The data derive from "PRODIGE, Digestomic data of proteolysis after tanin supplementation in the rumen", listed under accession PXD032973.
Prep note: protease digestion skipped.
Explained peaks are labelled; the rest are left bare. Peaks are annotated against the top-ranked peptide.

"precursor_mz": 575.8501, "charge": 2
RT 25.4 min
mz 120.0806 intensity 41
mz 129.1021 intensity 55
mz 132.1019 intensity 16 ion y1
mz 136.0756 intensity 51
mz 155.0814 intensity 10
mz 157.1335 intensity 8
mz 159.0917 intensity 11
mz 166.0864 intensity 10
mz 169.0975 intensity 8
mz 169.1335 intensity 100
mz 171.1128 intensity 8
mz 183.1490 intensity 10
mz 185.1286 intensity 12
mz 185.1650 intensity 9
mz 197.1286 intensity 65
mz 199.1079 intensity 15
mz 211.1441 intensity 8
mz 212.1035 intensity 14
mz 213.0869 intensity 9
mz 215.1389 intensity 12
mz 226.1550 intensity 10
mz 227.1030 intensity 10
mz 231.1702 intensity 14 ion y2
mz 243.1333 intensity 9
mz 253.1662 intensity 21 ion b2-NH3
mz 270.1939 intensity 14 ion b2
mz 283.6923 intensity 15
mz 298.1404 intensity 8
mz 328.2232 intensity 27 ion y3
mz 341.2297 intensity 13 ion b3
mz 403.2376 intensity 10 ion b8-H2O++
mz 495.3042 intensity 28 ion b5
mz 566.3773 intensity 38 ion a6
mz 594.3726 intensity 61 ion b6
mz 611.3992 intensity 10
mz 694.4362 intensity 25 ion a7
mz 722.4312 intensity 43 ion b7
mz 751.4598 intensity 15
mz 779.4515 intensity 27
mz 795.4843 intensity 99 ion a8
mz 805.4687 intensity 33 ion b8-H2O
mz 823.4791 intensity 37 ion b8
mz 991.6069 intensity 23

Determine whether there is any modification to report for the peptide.
Nope.

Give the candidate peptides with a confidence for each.
1) LRAPGVQTPVI [secure]